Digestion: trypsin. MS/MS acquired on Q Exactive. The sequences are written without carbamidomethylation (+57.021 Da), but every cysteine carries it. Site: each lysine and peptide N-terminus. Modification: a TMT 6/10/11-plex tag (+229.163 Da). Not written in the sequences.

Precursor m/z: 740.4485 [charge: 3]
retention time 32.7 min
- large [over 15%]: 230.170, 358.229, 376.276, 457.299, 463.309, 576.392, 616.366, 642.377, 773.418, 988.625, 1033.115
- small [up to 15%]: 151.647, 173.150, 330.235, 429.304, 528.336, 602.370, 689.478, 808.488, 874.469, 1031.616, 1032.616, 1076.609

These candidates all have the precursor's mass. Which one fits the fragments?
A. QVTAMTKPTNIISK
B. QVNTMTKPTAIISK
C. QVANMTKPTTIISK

Candidate C: QVANMTKPTTIISK. Ion matches (b and y): 6 for A, 6 for B and 12 for C.

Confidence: very strong, 99%
Peak assignments: y1 376.276, y2 463.309, y3 576.392, y4 689.478, y7 988.625, b1 358.229, b2 457.299, b3 528.336, b4 642.377, b5 773.418, b6 874.469, b7++ 616.366, a1 330.235, a2 429.304, intact tag 230.170